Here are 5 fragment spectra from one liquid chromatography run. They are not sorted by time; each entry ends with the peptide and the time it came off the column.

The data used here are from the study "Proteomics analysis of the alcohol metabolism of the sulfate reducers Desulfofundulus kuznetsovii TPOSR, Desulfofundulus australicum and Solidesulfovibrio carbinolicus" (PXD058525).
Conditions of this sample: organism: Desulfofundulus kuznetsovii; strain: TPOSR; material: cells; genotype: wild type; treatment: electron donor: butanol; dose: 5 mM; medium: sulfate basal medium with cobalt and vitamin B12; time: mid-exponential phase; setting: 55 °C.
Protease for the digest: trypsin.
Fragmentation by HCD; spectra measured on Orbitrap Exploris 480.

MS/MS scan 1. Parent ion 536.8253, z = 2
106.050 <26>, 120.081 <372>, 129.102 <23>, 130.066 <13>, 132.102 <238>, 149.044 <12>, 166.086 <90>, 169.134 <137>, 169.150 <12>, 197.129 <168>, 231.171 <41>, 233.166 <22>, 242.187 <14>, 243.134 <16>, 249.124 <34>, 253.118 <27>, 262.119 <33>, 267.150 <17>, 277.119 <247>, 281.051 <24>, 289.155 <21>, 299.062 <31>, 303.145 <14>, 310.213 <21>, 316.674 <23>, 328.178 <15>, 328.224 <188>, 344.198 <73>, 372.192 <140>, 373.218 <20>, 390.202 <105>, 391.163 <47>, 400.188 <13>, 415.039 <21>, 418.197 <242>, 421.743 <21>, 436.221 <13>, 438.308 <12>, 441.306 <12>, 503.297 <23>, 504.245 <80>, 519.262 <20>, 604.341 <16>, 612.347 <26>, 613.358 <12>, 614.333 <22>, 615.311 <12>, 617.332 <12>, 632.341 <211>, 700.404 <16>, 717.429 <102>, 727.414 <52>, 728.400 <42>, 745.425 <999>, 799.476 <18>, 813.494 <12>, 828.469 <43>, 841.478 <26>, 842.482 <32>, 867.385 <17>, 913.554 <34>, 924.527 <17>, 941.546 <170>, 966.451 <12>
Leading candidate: KINFEIPVL
Posterior probability: 99%
Assignments:
Imm-F: 120.081
y1: 132.102
PV-CO internal: 169.134
PV internal: 197.129
y2: 231.171
b2: 242.187
EI internal: 243.134
FE-CO internal: 249.124
NF internal: 262.119
FE internal: 277.119
y3-H2O: 310.213
b5^2+: 316.674
y3: 328.224
FEI-H2O internal: 372.192
b6^2+: 373.218
FEI internal: 390.202
NFE internal: 391.163
b7^2+: 421.743
y4: 441.306
b4: 503.297
INFE internal: 504.245
b5-H2O: 614.333
b5-NH3: 615.311
b5: 632.341
a6: 717.429
b6-H2O: 727.414
b6-NH3: 728.400
b6: 745.425
b7: 842.482
a8: 913.554
b8-NH3: 924.527
b8: 941.546
Eluted at 39.9 min

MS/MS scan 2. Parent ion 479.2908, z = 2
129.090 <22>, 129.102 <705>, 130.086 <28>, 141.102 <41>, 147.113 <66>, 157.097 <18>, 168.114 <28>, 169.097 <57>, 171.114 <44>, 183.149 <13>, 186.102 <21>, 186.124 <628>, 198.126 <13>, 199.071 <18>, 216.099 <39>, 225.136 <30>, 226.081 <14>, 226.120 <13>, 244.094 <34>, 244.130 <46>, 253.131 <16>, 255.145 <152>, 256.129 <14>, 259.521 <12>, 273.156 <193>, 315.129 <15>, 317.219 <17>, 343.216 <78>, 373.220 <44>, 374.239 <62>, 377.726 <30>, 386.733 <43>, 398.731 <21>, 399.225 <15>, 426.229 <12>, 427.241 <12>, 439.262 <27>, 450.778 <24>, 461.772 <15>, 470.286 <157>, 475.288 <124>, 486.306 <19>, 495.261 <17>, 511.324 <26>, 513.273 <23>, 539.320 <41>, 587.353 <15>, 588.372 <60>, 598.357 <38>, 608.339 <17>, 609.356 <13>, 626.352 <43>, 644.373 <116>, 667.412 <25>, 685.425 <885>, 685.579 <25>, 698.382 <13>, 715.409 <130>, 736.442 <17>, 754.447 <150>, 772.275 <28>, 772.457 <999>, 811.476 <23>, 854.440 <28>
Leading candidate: GKSPLTGGIK
Posterior probability: 99%
Assignments:
y1-H2O: 129.102
y1-NH3: 130.086
y1: 147.113
b2-H2O: 168.114
b2-NH3: 169.097
GI internal: 171.114
b2: 186.124
TGG internal: 216.099
b3-H2O: 255.145
b3-NH3: 256.129
b3: 273.156
y3: 317.219
y7^2+: 343.216
y4: 374.239
y8-H2O^2+: 377.726
y8^2+: 386.733
SPLT internal: 399.225
y9^2+: 450.778
precursor-H2O^2+: 470.286
y5: 475.288
PLTGGI internal: 539.320
y6: 588.372
y7-H2O: 667.412
y7: 685.425
b8: 698.382
y8-H2O: 754.447
y8: 772.457
Eluted at 7.5 min

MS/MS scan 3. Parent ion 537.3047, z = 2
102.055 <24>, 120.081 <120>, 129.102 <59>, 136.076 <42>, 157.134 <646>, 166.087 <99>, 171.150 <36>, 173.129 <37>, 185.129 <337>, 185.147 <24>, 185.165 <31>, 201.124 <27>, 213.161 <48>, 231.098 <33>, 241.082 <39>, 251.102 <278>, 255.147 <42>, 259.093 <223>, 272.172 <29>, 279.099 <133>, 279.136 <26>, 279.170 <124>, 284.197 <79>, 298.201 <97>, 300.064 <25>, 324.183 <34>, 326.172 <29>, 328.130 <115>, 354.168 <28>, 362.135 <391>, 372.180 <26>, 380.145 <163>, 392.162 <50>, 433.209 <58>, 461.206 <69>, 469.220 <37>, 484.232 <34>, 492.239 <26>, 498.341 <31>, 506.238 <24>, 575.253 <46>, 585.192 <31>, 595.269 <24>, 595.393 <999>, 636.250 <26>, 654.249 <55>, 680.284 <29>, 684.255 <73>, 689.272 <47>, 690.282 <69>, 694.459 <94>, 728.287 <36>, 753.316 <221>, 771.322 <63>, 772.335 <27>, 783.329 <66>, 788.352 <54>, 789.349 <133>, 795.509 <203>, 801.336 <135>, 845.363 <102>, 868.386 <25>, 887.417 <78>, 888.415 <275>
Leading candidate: DYTVPLLPR
Posterior probability: 99%
Assignments:
Imm-Y: 136.076
a2: 251.102
y2-NH3: 255.147
y2: 272.172
b2: 279.099
y5^2+: 298.201
b3-H2O: 362.135
b3: 380.145
b4-H2O: 461.206
y4: 498.341
y5: 595.393
y6: 694.459
y7: 795.509
Eluted at 29.0 min

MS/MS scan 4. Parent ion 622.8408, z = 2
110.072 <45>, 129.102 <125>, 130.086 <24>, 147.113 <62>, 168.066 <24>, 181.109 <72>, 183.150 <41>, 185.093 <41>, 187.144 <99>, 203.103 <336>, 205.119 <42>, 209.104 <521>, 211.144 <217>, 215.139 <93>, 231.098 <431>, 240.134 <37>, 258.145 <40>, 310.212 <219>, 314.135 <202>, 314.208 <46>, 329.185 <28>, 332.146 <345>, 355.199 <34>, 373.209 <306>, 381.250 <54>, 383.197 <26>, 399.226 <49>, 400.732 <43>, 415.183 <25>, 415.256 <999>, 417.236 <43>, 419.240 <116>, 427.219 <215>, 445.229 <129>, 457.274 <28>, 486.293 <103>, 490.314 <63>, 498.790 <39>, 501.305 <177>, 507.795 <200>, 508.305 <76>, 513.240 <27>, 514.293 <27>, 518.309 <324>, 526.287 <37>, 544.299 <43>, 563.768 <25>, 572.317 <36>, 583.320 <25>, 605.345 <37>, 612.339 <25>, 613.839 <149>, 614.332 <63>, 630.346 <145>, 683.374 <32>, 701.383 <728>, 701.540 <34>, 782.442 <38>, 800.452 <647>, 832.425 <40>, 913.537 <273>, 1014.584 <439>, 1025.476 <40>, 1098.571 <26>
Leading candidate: TETLVAEKPEK
Posterior probability: 99%
Assignments:
y1-H2O: 129.102
y1-NH3: 130.086
y1: 147.113
TL-CO internal: 187.144
a2: 203.103
TL internal: 215.139
b2: 231.098
y2-H2O: 258.145
b3-H2O: 314.135
TLV internal: 314.208
AEK internal: 329.185
b3: 332.146
y3-H2O: 355.199
y3: 373.209
y7^2+: 400.732
a4: 417.236
b4-H2O: 427.219
b4: 445.229
y8^2+: 457.274
y9-H2O^2+: 498.790
y4: 501.305
y9^2+: 507.795
b5-H2O: 526.287
b5: 544.299
y10^2+: 572.317
y5-H2O: 612.339
precursor-H2O^2+: 613.839
precursor-NH3^2+: 614.332
y5: 630.346
y6-H2O: 683.374
y6: 701.383
y7-H2O: 782.442
y7: 800.452
y8: 913.537
y9: 1014.584
b10: 1098.571
Eluted at 7.1 min

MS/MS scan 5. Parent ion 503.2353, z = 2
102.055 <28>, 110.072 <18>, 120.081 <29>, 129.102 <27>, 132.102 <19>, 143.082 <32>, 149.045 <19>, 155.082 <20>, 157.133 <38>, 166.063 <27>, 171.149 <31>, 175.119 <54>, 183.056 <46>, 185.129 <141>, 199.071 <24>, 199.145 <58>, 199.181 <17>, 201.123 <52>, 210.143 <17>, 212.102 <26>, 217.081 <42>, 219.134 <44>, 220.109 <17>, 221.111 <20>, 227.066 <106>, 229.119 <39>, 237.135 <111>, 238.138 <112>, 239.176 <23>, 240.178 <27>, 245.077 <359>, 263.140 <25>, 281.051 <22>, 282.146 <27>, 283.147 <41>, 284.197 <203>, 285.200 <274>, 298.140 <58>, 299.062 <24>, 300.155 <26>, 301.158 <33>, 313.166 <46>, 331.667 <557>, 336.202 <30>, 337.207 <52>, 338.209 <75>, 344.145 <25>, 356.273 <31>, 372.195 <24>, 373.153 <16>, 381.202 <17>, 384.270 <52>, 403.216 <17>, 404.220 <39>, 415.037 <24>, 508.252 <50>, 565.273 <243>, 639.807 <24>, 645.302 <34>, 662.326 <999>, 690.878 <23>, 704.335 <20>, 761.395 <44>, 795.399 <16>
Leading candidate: EDVPGGFER
Posterior probability: 99%
Assignments:
a1: 102.055
Imm-F: 120.081
PG internal: 155.082
y1: 175.119
PGG internal: 212.102
a2: 217.081
b2-H2O: 227.066
b2: 245.077
y6^2+: 331.667
b3: 344.145
y7-H2O^2+: 372.195
y7^2+: 381.202
y4: 508.252
y5: 565.273
y6-NH3: 645.302
y6: 662.326
y7: 761.395
Eluted at 13.9 min